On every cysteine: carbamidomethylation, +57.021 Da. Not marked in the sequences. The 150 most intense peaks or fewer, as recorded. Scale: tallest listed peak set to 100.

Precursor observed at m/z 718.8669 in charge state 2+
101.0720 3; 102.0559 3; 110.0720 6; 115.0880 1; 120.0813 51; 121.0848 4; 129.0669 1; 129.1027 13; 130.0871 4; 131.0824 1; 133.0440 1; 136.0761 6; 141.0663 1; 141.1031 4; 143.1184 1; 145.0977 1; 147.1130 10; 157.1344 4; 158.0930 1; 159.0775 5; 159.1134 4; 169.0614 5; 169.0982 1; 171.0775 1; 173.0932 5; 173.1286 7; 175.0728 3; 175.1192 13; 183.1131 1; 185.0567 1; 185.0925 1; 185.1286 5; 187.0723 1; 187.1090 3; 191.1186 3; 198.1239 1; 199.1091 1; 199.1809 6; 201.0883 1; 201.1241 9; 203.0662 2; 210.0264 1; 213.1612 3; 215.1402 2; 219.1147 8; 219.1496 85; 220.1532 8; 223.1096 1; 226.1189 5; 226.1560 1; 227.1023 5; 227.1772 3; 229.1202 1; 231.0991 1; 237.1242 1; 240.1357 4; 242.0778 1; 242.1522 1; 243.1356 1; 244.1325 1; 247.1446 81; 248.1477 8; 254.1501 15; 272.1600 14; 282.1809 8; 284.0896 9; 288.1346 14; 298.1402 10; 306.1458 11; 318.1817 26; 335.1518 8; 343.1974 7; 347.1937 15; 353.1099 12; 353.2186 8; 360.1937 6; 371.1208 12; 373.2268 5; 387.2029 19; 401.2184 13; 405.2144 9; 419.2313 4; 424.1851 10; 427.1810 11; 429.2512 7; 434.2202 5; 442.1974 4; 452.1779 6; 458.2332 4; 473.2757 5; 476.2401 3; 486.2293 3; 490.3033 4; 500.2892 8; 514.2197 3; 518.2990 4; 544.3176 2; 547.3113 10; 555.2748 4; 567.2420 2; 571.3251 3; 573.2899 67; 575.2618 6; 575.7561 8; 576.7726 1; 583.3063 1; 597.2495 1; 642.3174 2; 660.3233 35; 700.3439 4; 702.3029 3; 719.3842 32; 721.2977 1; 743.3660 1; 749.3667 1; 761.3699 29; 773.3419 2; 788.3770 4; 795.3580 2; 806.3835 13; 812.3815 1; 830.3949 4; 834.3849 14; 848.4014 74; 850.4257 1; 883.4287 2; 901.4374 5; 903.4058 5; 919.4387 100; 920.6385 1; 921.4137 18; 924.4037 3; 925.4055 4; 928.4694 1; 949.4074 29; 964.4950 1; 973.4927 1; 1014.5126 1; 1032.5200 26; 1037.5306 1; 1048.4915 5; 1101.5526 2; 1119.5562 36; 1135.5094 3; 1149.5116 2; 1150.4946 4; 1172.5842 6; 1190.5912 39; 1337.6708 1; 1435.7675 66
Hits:
  VFASLASTSPEAEK (prob. 0.99)
Molecular formula: C63H101N15O23
Calculated monoisotopic mass: 1435.7195 Da
Mass error: -0.2 ppm
Bond coverage: 12 of 13
Taxon: Sordaria macrospora
Neutral mass: 1435.719 Da
Residues whose order the peaks leave open: A12-E13
Identified fragments: 147.1130 [y(1)], 347.1937 [y(3)], 476.2401 [y(4)], 573.2899 [y(5)], 660.3233 [y(6)], 761.3699 [y(7)], 848.4014 [y(8)], 919.4387 [y(9)], 1032.5200 [y(10)], 1119.5562 [y(11)], 1190.5912 [y(12)], 1337.6708 [y(13)], 247.1446 [b(2)], 318.1817 [b(3)], 405.2144 [b(4)], 518.2990 [b(5)], 129.1027 [y(1)-H2O], 130.0871 [y(1)-NH3], 555.2748 [y(5)-H2O], 642.3174 [y(6)-H2O], 743.3660 [y(7)-H2O], 830.3949 [y(8)-H2O], 901.4374 [y(9)-H2O], 1014.5126 [y(10)-H2O], 1101.5526 [y(11)-H2O], 1172.5842 [y(12)-H2O], 387.2029 [b(4)-H2O], 500.2892 [b(5)-H2O], 571.3251 [b(6)-H2O], 219.1496 [a(2)], 490.3033 [a(5)], 131.0824 [AS-CO internal], 141.0663 [AS-H2O internal], 157.1344 [LA-CO internal], 159.0775 [AS internal], 173.0932 [EA-CO internal], 173.1286 [SL-CO internal], 183.1131 [SL-H2O internal], 185.0925 [SP internal], 185.1286 [LA internal], 191.1186 [FA-CO internal], 199.1091 [PE-CO internal], 201.0883 [EA internal], 201.1241 [SL internal], 219.1147 [FA internal], 227.1023 [PE internal], 254.1501 [ASL-H2O internal], 272.1600 [ASL internal], 288.1346 [FAS-H2O internal], 298.1402 [PEA internal], 306.1458 [FAS internal], 343.1974 [ASLA internal], 419.2313 [FASL internal], 427.1810 [PEAE internal], 102.0559 [imm E], 120.0813 [imm F], 121.0848 [imm F isotope], 220.1532 [a(2) isotope], 248.1477 [b(2) isotope]

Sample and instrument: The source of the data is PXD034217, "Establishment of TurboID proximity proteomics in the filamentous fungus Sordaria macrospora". The sample comes from Sordaria macrospora. Conditions of this sample: material: mycelium; medium: Sordaria Westergaard's medium with 50 nM biotin and 40 mg/L arginine; time: 4 days growth; treatment: biotin boost 10 µM, 30 min; extract: biotin affinity purification (Strep-Tactin). Proteins were subjected to digestion with trypsin. Data acquired on Q Exactive HF. The software merged each recognised isotope cluster into one peak at charge 1.